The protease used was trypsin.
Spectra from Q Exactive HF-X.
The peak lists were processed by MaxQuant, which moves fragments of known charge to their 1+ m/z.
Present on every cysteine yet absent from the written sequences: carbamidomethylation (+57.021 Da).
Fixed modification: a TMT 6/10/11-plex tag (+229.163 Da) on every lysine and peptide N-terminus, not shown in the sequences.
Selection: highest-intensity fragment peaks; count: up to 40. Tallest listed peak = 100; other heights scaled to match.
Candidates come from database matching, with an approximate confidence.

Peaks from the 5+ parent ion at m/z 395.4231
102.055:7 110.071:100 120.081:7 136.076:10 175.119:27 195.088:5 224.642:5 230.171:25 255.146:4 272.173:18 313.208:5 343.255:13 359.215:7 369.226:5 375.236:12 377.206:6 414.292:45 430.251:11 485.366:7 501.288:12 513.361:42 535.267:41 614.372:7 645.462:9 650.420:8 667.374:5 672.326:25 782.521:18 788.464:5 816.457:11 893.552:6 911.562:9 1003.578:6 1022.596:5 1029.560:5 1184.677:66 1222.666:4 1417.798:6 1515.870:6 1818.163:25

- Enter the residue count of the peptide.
  It has 13 residues.

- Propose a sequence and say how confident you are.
  EAALHGHKDFHPR
Confidence in the match: high, 99%

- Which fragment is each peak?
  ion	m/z
y1	175.119
y2	272.173
y8	1222.666
b1	359.215
b2	430.251
b3	501.288
b4	614.372
b9	1417.798
y2-NH3	255.146
int GHKD	667.374
immonium E	102.055
immonium H	110.071
immonium F	120.081
cleaved tag	230.171

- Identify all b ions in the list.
  b1, b2, b3, b4 and b9.

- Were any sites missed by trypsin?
  The missed-cleavage count is 1, with no cut after K8.

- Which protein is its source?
  Ras-related protein Rab-34 (RAB34, Q9BZG1), residues 23 to 35.

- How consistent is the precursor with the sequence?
  Compared with the calculated m/z (395.4232), the error amounts to -0.3 ppm.